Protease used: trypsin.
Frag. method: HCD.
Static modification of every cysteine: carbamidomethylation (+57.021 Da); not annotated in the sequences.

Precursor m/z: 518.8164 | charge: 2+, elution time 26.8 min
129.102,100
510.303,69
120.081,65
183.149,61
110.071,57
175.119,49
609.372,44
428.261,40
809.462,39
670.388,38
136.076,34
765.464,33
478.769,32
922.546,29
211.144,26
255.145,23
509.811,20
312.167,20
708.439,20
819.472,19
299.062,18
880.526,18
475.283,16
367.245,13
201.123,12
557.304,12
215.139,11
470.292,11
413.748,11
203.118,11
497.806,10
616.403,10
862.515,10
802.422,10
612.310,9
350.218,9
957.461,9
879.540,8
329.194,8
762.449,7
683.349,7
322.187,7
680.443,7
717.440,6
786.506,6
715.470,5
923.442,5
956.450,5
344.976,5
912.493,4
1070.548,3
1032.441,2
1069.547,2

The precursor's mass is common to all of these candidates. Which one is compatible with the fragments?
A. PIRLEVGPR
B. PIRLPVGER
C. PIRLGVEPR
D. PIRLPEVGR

Answer: A, PIRLEVGPR.

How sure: 99%
Annotation: 175.119: y1, 183.149: a2, 211.144: b2, 255.145: y2-NH3, 312.167: y3-NH3, 329.194: y3, 350.218: b3-NH3, 367.245: b3, 413.748: y7²⁺, 428.261: y4, 470.292: y8²⁺, 509.811: prec-H2O²⁺, 510.303: prec-NH3²⁺, 557.304: y5, 609.372: b5, 670.388: y6, 680.443: a6, 708.439: b6, 765.464: b7, 809.462: y7-NH3, 862.515: b8, 922.546: y8-NH3